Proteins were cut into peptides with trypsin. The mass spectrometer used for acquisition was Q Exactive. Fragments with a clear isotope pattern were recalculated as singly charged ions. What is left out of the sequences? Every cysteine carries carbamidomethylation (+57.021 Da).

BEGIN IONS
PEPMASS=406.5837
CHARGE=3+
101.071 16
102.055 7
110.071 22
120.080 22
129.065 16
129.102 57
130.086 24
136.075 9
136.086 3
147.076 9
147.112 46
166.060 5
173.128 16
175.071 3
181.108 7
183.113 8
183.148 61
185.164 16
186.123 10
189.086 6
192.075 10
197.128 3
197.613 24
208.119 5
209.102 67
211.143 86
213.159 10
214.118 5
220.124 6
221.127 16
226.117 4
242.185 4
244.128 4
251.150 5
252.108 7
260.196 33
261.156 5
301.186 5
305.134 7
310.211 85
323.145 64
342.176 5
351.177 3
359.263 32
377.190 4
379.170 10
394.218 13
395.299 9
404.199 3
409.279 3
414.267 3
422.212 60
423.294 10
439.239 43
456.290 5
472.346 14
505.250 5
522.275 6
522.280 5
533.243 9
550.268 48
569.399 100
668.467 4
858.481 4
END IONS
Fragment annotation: [(147.112, "y(1)"), (260.196, "y(2)"), (359.263, "y(3)"), (472.346, "y(4)"), (569.399, "y(5)"), (668.467, "y(6)"), (209.102, "b(2)"), (323.145, "b(3)"), (422.212, "b(4)"), (550.268, "b(5)"), (129.102, "y(1)-H2O"), (130.086, "y(1)-NH3"), (242.185, "y(2)-H2O"), (305.134, "b(3)-H2O"), (404.199, "b(4)-H2O"), (533.243, "b(5)-NH3"), (181.108, "a(2)"), (394.218, "a(4)"), (522.275, "a(5)"), (183.148, "int PI-CO"), (185.164, "int IV-CO"), (186.123, "int NV-CO"), (197.128, "int VP"), (211.143, "int PI"), (213.159, "int IV"), (214.118, "int NV"), (252.108, "int HN"), (310.211, "int VPI"), (342.176, "int NVQ"), (351.177, "int HNV"), (409.279, "int VPIV"), (423.294, "int PIVI"), (101.071, "immonium Q"), (110.071, "immonium H")]
Proposed peptides:
* AHNVQVPIVIK (confidence 99%)
PTMs: none
Chemical formula: C56H96N16O14
Precursor mass error: +0.1 ppm
Bond coverage: 9 of 10
Observed mass: 1216.729 Da
Residues the ladder does not order: A1-H2